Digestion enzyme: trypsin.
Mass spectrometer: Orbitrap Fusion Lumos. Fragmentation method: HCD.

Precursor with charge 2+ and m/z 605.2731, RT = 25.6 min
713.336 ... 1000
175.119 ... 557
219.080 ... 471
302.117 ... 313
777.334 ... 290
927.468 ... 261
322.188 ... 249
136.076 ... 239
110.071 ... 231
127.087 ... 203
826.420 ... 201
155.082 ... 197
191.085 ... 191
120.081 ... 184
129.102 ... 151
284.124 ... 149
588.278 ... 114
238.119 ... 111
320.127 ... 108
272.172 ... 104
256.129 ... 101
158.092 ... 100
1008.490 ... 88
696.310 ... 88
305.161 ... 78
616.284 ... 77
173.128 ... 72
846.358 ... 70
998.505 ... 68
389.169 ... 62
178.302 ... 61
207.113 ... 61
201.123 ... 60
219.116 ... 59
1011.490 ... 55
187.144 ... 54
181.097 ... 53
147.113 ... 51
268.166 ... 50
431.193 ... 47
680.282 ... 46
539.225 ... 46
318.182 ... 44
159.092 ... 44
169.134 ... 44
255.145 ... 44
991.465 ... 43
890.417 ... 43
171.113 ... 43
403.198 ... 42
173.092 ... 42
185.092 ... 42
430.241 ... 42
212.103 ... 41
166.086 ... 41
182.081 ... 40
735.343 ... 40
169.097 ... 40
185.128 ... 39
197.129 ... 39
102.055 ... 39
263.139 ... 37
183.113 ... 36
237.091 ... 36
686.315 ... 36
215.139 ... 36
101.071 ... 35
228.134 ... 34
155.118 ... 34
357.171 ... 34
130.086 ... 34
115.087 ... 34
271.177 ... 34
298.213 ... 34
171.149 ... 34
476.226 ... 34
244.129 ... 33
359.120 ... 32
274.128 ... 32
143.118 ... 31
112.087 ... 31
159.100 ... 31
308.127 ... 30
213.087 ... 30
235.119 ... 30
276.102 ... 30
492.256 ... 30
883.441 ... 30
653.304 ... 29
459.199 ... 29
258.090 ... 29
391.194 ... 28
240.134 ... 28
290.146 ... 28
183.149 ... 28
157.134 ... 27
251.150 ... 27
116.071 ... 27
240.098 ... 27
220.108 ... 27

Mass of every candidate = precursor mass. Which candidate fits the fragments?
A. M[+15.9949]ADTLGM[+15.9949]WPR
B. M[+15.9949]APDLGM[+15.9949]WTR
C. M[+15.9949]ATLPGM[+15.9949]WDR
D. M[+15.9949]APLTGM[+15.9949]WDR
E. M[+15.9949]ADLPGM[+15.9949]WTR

Answer: C (M[+15.9949]ATLPGM[+15.9949]WDR). Match counts for b and y ions: 4 for A, 3 for B, 10 for C, 6 for D and 3 for E.

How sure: 99%
Peaks accounted for:
  713.34 y6-CH4SO
  175.12 y1
  219.08 b2
  302.12 b3-H2O
  777.33 y6
  927.47 y8-CH4SO
  826.42 y7-CH4SO
  155.08 b2-CH4SO
  191.09 a2
  320.13 b3
  256.13 b3-CH4SO
  158.09 y1-NH3
  616.28 y5-CH4SO
  998.51 y9-CH4SO
  389.17 y6²⁺
  268.17 internal-LPG
  680.28 y5
  159.09 imm. W
  991.47 y8
  890.42 y7
  357.17 y6-CH4SO²⁺
  476.23 y3
  112.09 imm. R-NH3
  459.20 y3-NH3
  290.15 y2